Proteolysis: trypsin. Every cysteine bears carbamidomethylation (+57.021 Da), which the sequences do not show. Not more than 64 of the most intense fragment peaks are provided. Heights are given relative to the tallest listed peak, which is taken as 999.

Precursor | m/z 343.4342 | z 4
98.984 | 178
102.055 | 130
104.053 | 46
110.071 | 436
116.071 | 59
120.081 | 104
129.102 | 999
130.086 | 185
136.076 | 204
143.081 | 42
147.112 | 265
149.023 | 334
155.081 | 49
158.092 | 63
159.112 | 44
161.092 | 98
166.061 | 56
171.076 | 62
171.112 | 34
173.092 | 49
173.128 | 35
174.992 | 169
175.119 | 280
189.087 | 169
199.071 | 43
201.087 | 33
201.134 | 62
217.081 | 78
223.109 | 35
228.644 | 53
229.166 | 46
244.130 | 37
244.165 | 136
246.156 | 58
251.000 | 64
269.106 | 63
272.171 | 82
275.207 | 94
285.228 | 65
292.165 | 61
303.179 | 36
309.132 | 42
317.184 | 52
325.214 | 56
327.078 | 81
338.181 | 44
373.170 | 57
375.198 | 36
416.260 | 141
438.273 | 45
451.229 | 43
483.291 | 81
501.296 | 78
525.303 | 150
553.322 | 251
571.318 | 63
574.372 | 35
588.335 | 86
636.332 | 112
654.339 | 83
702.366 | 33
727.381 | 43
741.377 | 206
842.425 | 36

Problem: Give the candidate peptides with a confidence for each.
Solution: LKDTATSESYKK - 99%

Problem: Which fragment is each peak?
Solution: y1-H2O at 129.10 | y1 at 147.11 | y6 at 741.38 | immonium Y at 136.08 | y1-NH3 at 130.09 | y4 at 525.30 | immonium E at 102.06 | y5-H2O at 636.33 | y2 at 275.21 | y5 at 654.34 | y3 at 438.27 | y7 at 842.43